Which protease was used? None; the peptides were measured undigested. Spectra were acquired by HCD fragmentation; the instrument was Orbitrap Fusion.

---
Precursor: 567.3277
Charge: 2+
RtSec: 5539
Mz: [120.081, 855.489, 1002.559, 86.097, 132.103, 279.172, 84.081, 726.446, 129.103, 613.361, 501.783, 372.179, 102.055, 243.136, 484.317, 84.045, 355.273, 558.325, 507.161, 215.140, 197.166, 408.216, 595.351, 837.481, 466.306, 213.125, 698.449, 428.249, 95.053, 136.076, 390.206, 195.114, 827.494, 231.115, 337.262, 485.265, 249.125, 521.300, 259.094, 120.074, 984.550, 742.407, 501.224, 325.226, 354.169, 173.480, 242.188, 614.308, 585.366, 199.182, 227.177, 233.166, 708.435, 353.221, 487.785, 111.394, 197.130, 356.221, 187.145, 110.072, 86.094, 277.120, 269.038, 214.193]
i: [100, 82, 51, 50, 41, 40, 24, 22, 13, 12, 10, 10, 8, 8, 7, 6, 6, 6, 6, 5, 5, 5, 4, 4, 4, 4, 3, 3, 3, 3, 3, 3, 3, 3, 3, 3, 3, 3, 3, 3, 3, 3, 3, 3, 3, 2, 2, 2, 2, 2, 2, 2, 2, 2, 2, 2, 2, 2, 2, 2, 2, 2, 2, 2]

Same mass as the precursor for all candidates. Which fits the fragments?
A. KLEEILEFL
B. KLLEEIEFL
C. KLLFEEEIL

B fits best.

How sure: 0.99
Assignments:
84.05	immonium E-H2O
84.08	immonium K-NH3
86.10	immonium L/I
102.06	immonium E
120.08	immonium F
132.10	y1
199.18	LL-CO internal
214.19	a2
215.14	LE-CO internal
227.18	LL internal
242.19	b2
243.14	LE internal
249.13	EF-CO internal
259.09	EE internal
277.12	EF internal
279.17	y2
337.26	b3-H2O
354.17	LEE-H2O internal
355.27	b3
356.22	LLE internal
372.18	LEE internal
390.21	y3-H2O
408.22	y3
428.25	b7++
466.31	b4-H2O
484.32	b4
485.27	LLEE internal
501.22	EEIE internal
501.78	b8++
521.30	y4
558.33	p-H2O++
585.37	a5
595.35	b5-H2O
613.36	b5
698.45	a6
708.44	b6-H2O
726.45	b6
827.49	a7
837.48	b7-H2O
855.49	b7
984.55	b8-H2O
1002.56	b8